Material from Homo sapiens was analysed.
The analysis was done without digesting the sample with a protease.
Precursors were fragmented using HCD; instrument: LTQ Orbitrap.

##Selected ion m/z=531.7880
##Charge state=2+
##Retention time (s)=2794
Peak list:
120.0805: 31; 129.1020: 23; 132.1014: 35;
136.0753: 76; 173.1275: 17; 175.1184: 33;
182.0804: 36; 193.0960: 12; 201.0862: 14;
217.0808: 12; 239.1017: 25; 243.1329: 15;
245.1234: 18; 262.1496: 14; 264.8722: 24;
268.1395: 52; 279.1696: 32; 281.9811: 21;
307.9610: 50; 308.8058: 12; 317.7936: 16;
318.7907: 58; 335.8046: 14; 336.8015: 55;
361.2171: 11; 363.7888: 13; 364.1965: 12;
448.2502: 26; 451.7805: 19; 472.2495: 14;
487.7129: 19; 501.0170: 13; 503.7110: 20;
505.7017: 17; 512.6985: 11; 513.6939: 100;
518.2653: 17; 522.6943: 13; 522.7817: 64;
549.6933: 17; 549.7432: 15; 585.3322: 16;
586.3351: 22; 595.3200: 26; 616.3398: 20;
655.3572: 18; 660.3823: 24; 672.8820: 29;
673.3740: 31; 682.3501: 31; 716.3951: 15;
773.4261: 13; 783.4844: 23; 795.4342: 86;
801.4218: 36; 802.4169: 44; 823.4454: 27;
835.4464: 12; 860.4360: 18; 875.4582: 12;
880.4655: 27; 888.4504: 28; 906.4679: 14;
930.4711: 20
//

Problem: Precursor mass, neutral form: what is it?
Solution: The value is 1061.561 Da, the product of (m/z − 1.00728) and 2.

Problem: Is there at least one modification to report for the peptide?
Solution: Modified: yes (cyclisation to pyroglutamate on the N-terminus).

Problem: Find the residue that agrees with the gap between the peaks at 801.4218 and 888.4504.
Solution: Measured gap 87.0286 versus residue mass 87.0320: a match to serine (S).

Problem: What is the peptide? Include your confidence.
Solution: [Gln->pyro-Glu]-QRLSFSVSR (high, 99%)

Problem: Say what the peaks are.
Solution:
- immonium F, 120.08
- y1, 175.12
- y2-NH3, 245.12
- y2, 262.15
- b2, 268.14
- y3, 361.22
- b3-NH3, 364.20
- y4, 448.25
- precursor-H2O++, 522.78
- y5, 595.32
- y6, 682.35
- a7, 773.43
- y7, 795.43
- b7, 801.42
- b8, 888.45